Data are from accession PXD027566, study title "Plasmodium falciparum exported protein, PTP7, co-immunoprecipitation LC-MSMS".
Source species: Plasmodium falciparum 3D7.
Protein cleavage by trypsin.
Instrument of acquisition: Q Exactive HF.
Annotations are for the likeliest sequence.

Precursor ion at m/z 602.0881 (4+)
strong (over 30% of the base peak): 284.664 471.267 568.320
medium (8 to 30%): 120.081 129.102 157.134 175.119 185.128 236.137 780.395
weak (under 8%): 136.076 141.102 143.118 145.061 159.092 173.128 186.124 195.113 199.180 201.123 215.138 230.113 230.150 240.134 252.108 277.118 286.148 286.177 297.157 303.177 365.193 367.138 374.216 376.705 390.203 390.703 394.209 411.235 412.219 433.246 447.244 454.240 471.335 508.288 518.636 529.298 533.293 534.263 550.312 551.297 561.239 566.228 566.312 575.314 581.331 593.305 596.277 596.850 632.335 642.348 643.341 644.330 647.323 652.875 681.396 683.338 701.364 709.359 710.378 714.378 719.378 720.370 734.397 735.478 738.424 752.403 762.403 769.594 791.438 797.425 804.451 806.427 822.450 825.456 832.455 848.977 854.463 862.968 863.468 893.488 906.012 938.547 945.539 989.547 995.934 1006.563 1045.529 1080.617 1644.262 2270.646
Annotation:
120.081	imm. F
145.061	internal SG
157.134	a2
173.128	internal LS-CO
175.119	y1
185.128	b2
186.124	internal GK
195.113	internal PP
201.123	internal LS
215.138	internal LT
230.150	internal TK
236.137	y4 2+
252.108	internal NH
277.118	internal FE
284.664	y5 2+
286.148	y2-NH3
286.177	b3
297.157	internal PAQ
303.177	y2
365.193	internal NHL
367.138	internal DNH
374.216	y3
390.203	internal FEL
390.703	b7 2+
394.209	internal PPAQ
447.244	b8 2+
454.240	y4-NH3
471.267	y4
529.298	b5
551.297	y5-NH3
568.320	y5
643.341	b6
681.396	y6
734.397	b13 2+
738.424	y7
752.403	a7
780.395	b7
825.456	y8
854.463	b16-NH3 2+
862.968	b16 2+
893.488	b8
938.547	y9
989.547	b9-NH3
1006.563	b9
Candidate: ALTKDNHLLGKFELSGIPPAQR [very high]
Molecular formula: C108H177N31O31 | Monoisotopic mass: 2404.3227 Da | Precursor error: +0.3 ppm | Intensity explained: 77%